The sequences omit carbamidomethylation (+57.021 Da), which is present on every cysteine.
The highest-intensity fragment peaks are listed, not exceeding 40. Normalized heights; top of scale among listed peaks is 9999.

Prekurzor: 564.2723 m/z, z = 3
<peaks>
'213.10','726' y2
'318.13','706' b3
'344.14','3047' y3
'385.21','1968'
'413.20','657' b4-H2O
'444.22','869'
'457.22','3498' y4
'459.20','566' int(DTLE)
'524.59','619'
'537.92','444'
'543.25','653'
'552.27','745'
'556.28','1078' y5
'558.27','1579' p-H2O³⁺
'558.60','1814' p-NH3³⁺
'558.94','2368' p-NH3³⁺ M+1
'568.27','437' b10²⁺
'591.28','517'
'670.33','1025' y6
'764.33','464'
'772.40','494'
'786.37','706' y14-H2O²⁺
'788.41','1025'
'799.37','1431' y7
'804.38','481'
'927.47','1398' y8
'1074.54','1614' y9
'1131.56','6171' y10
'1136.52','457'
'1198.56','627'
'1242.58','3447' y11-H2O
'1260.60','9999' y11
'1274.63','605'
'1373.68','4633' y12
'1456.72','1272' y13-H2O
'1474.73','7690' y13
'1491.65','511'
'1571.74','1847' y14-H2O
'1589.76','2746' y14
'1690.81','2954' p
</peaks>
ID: TDTLEGFKENVIMGH
Reliability: confident
Molecular formula: C73H115N19O25S | Error: -4.8 ppm | Intensity explained: 86% | Bond coverage: 13 of 14 | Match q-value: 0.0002 | Protein: DNA-directed RNA polymerase subunit beta' (rpoC, B2UQY1) | Position in protein: 1332-1346 | Taxon: Akkermansia muciniphila | Termini: one end was not made by the enzyme

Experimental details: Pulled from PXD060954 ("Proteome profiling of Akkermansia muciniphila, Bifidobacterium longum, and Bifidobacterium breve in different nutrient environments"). The biological material was derived from Akkermansia muciniphila ATCC BAA-835. Sample conditions: strain: ATCC BAA-835; treatment: monoculture; medium: BHI base medium; material: cell pellet; time: 24 h. The proteins underwent trypsin digestion. Which instrument? timsTOF Pro.